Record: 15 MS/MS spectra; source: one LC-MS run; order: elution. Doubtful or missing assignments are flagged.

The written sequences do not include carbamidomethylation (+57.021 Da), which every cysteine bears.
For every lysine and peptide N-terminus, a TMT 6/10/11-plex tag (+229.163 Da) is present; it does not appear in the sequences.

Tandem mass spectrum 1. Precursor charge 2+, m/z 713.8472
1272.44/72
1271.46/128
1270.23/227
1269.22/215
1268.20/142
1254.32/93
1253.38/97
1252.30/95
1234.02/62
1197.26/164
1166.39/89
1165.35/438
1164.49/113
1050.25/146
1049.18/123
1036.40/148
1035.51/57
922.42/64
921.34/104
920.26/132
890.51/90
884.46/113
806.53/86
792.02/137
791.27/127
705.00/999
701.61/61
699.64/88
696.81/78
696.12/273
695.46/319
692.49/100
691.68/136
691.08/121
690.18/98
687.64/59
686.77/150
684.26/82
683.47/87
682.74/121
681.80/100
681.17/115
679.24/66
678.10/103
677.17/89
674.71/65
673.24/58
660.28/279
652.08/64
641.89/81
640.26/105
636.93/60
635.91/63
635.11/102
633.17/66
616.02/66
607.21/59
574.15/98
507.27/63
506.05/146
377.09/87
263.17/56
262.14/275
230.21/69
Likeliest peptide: FEENGTQESR isolated at M+1 [high]
Peak assignments:
y6-NH3 660.28
y2 262.14
b2 506.05
y8 920.26
y7 791.27
y9 1049.18
b8 1164.49
b3 635.11
y6 677.17
b1 377.09
a3 607.21
b7 1035.51

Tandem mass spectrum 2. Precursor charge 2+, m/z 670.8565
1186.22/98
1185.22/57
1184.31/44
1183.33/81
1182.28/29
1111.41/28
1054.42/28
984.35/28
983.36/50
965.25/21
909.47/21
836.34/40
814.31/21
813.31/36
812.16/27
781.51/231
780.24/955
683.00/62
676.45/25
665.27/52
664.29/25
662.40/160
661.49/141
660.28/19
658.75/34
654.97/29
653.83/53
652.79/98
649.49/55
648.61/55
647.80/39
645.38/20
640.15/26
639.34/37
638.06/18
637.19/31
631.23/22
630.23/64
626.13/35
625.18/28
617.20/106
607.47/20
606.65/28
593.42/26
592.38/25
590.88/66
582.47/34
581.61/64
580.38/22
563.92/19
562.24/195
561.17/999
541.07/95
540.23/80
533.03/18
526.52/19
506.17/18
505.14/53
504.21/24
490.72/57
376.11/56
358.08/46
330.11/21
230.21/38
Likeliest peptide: GAFCN[Deamidated]GQK [fairly high]
Peak assignments:
y3 561.17
b5 780.24
y3 iso1 562.24
parent-H2O²⁺ 661.49
y1 376.11
b3 505.14
b4 665.27
y6 983.36
b2 358.08
y5 836.34
a4 637.19
y6 iso1 984.35
y7 1054.42
y2 504.21
a2 330.11
b3 iso1 506.17

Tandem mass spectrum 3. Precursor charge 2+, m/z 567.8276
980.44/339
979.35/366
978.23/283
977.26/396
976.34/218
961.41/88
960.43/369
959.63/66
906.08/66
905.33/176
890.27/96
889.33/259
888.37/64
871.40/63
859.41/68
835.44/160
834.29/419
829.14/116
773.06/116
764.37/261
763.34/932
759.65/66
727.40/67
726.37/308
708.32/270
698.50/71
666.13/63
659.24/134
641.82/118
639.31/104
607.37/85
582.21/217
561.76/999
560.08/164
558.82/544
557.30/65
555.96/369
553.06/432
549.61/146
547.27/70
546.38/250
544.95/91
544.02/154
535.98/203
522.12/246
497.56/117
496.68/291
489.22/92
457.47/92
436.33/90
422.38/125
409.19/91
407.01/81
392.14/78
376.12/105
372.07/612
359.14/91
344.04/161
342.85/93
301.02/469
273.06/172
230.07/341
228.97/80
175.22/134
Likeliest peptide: AAPLGSYAR [high]
Peak assignments:
y7 763.34
b2 372.07
parent-H2O²⁺ 558.82
b1 301.02
y5 553.06
y8 834.29
b8 960.43
b6 726.37
b6-H2O 708.32
y7 iso1 764.37
b7 889.33
b4 582.21
a1 273.06
a2 344.04
y8 iso1 835.44
b5 639.31
b7 iso1 890.27
y3 409.19
b8 iso1 961.41
y2-NH3 228.97
y3-NH3 392.14
b6 iso1 727.40
y6 666.13
b7-H2O 871.40

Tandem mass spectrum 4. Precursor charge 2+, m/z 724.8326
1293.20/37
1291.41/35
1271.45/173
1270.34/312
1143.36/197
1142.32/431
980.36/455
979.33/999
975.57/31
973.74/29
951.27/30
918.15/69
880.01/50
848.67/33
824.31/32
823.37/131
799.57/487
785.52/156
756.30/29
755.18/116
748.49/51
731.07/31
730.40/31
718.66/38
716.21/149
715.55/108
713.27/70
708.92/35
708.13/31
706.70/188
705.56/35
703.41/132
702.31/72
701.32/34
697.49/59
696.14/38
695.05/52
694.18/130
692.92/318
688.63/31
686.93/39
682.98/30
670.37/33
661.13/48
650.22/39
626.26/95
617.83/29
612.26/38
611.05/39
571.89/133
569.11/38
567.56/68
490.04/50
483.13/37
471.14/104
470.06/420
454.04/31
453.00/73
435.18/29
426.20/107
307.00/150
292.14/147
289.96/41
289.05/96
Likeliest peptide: AETYEGVYQC [high]
Peak assignments:
b7 979.33
b7 iso1 980.36
b8 1142.32
y3 470.06
b9 1270.34
b8 iso1 1143.36
b9 iso1 1271.45
y2 307.00
b5 823.37
b4 694.18
y6 755.18
parent-H2O²⁺ 715.55
y3 iso1 471.14
y2-H2O 289.05
y5 626.26
y3-NH3 453.00
y7 918.15
b4 iso1 695.05
y4 569.11
b5 iso1 824.31
y3-NH3 iso1 454.04
y6 iso1 756.30

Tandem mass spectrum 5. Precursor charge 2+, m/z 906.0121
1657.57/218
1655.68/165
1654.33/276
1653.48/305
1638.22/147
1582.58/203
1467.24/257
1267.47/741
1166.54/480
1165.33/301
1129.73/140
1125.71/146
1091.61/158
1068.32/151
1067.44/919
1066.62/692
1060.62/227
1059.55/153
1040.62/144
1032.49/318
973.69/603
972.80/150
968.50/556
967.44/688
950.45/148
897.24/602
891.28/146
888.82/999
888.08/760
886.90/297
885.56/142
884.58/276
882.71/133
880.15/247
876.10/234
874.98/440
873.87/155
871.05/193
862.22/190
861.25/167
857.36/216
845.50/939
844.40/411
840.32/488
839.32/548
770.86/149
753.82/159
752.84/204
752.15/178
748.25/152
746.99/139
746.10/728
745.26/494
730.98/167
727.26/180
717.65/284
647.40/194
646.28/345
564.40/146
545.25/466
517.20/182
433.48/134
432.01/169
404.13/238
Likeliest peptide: N[Deamidated]SLTVVQSSTSTK [fairly high]
Peak assignments:
y8 1066.62
y7 967.44
parent-H2O²⁺ 897.24
y6 839.32
b5 745.26
b3 545.25
b6 844.40
b4 646.28
a2 404.13
b4 iso1 647.40
a3 517.20
b5-H2O 727.26
b2 432.01
b8 1059.55
y7-NH3 950.45
y3 564.40

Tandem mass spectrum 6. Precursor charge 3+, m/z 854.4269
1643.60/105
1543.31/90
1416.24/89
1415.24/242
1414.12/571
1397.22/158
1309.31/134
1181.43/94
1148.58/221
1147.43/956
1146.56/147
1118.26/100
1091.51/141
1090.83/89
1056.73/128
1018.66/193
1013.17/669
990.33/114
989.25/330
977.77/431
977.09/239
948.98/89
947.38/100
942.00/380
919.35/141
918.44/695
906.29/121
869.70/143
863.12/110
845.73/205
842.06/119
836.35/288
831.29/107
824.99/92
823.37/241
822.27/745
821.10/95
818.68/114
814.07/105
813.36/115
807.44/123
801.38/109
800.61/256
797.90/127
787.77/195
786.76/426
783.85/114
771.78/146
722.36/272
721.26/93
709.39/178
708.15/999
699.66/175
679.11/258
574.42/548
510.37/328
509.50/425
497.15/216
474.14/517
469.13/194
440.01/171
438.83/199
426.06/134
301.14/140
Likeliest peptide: APAPAAPAAAEPQAEAPAAAASSEQS [fairly high]
Peak assignments:
b6 708.15
b11 1147.43
b16²⁺ 822.27
y10 918.44
b21²⁺ 1013.17
b9²⁺ 474.14
b20²⁺ 977.77
b15²⁺ 786.76
b19²⁺ 942.00
y11 989.25
b14²⁺ 722.36
y7 679.11
b11 iso1 1148.58
b3 469.13
y10 iso1 919.35
b1 301.14
b22²⁺ 1056.73
b18²⁺ 906.29
b16-H2O²⁺ 813.36
y11 iso1 990.33
b16 1643.60
b9 947.38
y12 1118.26
y9 821.10

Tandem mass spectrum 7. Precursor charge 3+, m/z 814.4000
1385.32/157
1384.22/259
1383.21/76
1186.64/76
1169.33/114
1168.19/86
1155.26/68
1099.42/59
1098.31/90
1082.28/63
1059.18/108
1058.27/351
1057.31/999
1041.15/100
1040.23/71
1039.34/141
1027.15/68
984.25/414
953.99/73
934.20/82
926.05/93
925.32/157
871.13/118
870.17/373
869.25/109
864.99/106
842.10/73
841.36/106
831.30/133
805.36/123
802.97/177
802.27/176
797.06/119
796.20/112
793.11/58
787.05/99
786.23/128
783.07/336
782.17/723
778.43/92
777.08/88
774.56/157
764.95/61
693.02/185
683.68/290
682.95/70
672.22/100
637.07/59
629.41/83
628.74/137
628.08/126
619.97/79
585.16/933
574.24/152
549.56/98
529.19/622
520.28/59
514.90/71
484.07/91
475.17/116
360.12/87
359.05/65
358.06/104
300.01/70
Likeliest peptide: Q[Deamidated]PPTSEPMASQPEGSLVDGQR [fairly high]
Peak assignments:
y10 1057.31
b9²⁺ 585.16
y10²⁺ 529.19
b17²⁺ 984.25
b6 870.17
y10 iso1 1058.27
b11-H2O²⁺ 683.68
b11²⁺ 693.02
b16-H2O²⁺ 925.32
y5 574.24
b10²⁺ 628.74
y8 831.30
y15²⁺ 786.23
b6 iso1 871.13
y4 475.17
b9 1169.33
y13²⁺ 672.22
b8 1098.31
y3 360.12
b16²⁺ 934.20
y10-H2O²⁺ 520.28
b8 iso1 1099.42

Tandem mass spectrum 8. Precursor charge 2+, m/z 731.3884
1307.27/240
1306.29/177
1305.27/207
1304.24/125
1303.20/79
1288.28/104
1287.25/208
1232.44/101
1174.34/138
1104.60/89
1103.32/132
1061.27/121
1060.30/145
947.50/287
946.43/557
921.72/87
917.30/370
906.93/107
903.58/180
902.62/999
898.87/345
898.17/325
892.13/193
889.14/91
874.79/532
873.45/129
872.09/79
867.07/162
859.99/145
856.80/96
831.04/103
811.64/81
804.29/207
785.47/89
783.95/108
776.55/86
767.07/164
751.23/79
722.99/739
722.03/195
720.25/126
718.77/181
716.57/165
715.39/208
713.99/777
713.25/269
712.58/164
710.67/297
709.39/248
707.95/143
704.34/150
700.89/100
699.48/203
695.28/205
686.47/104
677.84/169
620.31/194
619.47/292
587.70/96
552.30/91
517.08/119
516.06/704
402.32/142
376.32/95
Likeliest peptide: GN[Deamidated]NSSNIWALR [low]; alternatively GNN[Deamidated]SSNIWALR [low]
Peak assignments (best match):
b3 516.06
y8 946.43
b7 917.30
y8 iso1 947.50
b6 804.29
y9 1060.30
b9 1174.34
b8 1103.32
y9 iso1 1061.27
b3 iso1 517.08

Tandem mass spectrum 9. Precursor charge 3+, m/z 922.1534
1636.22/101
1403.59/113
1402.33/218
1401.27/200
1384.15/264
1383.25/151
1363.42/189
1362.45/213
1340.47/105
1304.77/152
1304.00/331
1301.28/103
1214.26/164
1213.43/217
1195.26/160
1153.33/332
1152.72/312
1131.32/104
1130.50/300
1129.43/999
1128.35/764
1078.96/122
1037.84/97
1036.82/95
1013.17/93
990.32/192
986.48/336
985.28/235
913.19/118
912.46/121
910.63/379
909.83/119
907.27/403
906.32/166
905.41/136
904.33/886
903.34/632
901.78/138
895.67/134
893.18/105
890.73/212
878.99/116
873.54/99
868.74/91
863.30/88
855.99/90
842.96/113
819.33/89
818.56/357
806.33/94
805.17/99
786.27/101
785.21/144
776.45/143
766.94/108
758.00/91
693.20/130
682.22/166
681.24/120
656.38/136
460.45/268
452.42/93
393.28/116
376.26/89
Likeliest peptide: TEPVEAEVESTPHPQ[Deamidated]PLSTEK [medium]; alternatively TEPVEAEVESTPHPQPLSTEK isolated at M+1 [very low]
Peak assignments (best match):
y8 1129.43
y6 903.34
b13²⁺ 818.56
y19²⁺ 1153.33
b7 985.28
b9 1213.43
y14²⁺ 890.73
y16²⁺ 990.32
y10²⁺ 682.22
b9 iso1 1214.26
b5 785.21
y12²⁺ 776.45
y4 693.20
b17²⁺ 1036.82
y5 806.33

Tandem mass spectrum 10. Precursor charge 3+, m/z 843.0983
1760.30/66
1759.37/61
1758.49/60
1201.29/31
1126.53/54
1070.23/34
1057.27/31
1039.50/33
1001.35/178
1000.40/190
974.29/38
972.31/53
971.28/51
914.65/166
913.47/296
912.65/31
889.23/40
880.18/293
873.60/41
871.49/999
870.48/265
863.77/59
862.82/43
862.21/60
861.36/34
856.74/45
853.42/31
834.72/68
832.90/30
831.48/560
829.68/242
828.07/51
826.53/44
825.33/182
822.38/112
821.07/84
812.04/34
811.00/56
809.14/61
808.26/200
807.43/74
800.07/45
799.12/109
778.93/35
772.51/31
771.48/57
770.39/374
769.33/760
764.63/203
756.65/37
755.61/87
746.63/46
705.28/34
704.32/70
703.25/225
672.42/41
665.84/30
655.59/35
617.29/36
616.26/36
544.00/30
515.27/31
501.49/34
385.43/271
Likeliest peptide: DVATSPISPTENN[Deamidated]TTPPDALTR [low]; alternatively DVATSPISPTEN[Deamidated]NTTPPDALTR [low]
Peak assignments (best match):
y7 769.33
y7 iso1 770.39
b7 913.47
b15²⁺ 880.18
y7²⁺ 385.43
y8 870.48
b14²⁺ 829.68
b5 703.25
y14²⁺ 764.63
y15²⁺ 808.26
b8 1000.40
b7 iso1 914.65
y15-H2O²⁺ or y15-NH3²⁺ 799.12
y14-H2O²⁺ or y14-NH3²⁺ 755.61
b5 iso1 704.32
b20²⁺ 1126.53
y9 971.28
y6 672.42
b4 616.26
b13²⁺ 778.93
b19²⁺ 1070.23
b3 515.27
y8-NH3 853.42

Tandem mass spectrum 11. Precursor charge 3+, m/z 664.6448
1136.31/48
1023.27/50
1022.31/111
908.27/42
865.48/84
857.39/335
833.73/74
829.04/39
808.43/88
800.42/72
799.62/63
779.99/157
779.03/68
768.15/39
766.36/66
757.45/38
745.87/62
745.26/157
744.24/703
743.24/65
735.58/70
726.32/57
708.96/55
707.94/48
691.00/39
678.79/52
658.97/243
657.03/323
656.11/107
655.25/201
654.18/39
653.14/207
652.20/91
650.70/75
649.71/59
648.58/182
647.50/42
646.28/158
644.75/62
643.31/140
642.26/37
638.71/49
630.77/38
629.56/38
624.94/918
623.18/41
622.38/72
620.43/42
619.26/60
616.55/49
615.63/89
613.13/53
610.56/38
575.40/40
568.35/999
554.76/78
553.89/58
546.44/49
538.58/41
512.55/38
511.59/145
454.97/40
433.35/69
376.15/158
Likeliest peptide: AEEGYENLLSPSDMAH [fairly high]
Peak assignments:
b8²⁺ 568.35
b9²⁺ 624.94
y7 744.24
y8 857.39
y6 657.03
y7 iso1 745.26
b7 1022.31
b9-H2O²⁺ 615.63
b7 iso1 1023.27
b6 908.27

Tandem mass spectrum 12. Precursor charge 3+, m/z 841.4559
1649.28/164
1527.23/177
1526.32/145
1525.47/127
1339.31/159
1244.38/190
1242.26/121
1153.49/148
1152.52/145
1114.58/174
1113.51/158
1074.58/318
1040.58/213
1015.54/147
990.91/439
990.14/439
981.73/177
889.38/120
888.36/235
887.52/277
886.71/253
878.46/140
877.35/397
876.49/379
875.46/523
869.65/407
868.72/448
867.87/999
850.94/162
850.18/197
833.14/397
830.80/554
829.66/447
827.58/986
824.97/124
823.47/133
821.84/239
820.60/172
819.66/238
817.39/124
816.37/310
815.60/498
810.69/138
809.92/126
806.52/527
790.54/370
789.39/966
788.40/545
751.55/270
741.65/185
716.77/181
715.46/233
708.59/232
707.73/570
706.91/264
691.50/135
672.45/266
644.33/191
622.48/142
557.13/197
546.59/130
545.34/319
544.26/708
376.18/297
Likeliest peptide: VTGGQTIQVETSSESPFPAK isolated at M+1 [low]; alternatively VTGGQTIQ[Deamidated]VETSSESPFPAK [very low]; alternatively VTGGQ[Deamidated]TIQVETSSESPFPAK [very low]
Peak assignments (best match):
b15²⁺ 867.87
y3 or b4 544.26
y5 788.40
y6 875.46
y6 iso1 876.49
y1 376.18
b11²⁺ or b5 672.45
b12-H2O²⁺ 706.91
a5 644.33
b9 1113.51
y4 691.50

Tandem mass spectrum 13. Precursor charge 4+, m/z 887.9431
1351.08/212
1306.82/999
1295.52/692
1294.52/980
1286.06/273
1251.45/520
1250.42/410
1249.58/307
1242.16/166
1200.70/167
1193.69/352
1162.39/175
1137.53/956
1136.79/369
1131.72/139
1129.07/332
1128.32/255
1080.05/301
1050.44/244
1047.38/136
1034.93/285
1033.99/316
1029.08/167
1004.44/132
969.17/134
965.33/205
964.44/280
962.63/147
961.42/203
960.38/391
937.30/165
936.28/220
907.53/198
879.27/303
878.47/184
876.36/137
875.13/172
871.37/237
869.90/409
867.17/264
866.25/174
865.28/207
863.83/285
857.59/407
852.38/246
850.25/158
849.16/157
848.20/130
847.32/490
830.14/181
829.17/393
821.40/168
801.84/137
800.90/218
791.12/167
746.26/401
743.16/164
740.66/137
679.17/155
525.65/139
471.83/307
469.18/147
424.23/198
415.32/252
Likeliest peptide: SNSDITISDIDTEDVLDQHAVNPNTGAALHR isolated at M+1 [fairly high]
Peak assignments:
b22²⁺ 1306.82
y24²⁺ 1294.52
y21²⁺ 1137.53
y23²⁺ 1251.45
b6 847.32
y16²⁺ 857.59
b5 746.26
b7 960.38
y22²⁺ 1193.69
b21²⁺ 1249.58
y18²⁺ 964.44
y10 1050.44
y9 936.28
y15²⁺ 800.90
y25²⁺ 1351.08
b7 iso1 961.42
b9 1162.39
y8-H2O 821.40
y19²⁺ 1029.08
y9 iso1 937.30
y10²⁺ 525.65
b8 1047.38
b6 iso1 848.20

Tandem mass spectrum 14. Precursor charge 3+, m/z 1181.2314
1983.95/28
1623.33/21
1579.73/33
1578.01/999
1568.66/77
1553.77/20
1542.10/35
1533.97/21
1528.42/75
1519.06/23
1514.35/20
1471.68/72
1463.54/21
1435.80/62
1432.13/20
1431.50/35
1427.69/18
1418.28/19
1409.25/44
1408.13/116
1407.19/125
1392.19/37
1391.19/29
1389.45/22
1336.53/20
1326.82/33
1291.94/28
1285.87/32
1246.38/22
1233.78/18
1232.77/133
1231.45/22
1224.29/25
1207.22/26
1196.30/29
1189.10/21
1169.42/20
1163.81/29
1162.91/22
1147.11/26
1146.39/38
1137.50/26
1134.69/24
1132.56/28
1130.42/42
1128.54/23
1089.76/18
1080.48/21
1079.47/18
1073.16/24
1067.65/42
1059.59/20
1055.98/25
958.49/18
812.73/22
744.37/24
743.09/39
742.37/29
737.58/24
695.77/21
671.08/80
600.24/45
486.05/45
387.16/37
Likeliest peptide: SSDASSESVQTVSQMEVQSLTATSEAANVPDR isolated at M+1 [medium]; alternatively SSDASSESVQTVSQ[Deamidated]MEVQSLTATSEAANVPDR [very low]; alternatively SSDASSESVQ[Deamidated]TVSQMEVQSLTATSEAANVPDR [very low]
Peak assignments (best match):
b29²⁺ 1578.01
b22-H2O²⁺ 1232.77
b12 1407.19
b12 iso1 1408.13
y6 671.08
b29-H2O²⁺ 1568.66
b26²⁺ 1435.80
y4 486.05
y5 600.24
y20²⁺ 1067.65
y11 1130.42
b20-H2O²⁺ 1146.39
y3 387.16
y14 1431.50
y7 742.37
b25-H2O²⁺ 1391.19
b23²⁺ 1291.94
b28-H2O²⁺ 1519.06
y10 1059.59
b9 1079.47
y9 958.49

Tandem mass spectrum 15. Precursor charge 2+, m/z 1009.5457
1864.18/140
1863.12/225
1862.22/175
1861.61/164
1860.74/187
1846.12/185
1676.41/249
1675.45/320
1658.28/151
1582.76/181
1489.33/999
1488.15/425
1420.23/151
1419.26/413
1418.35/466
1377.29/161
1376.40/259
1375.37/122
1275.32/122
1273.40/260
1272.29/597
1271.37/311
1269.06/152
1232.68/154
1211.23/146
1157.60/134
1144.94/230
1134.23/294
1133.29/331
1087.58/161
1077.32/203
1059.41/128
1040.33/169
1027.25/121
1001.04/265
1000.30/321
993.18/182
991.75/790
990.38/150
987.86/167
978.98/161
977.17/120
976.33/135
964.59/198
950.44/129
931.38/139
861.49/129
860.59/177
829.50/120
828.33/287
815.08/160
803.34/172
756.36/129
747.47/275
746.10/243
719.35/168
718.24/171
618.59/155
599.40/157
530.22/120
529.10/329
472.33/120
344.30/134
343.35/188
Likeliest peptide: LQQFGGASTAGGALPWAR isolated at M+1 [low]
Peak assignments:
y15 1418.35
y15 iso1 1419.26
y4 529.10
y14 1271.37
b4 746.10
b5 803.34
a4 718.24
a8 990.38
b7 931.38
y12 1157.60
b13 1375.37
y4 iso1 530.22

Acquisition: The study covers Homo sapiens and Mus musculus. The study asks how loss or mutation of the proteasome shuttle UBQLN2, linked to familial ALS/FTD, changes the proteome of mouse neural tissue. This dataset is one TMT10-plex of hippocampus from Ubqln2 knockout and wild-type littermate male mice. It was split into 12 high-pH reversed-phase fractions, each analysed by SPS-MS3. The sample: material: hippocampus; tmt channels: Ubqln2 knockout and wild type littermates mixed; method: TMT10-plex SPS-MS3, Orbitrap Fusion; fraction: 6. Protein digestion was performed with trypsin. Peptides were fragmented with CID. Fragment tolerance: 0.5 m/z.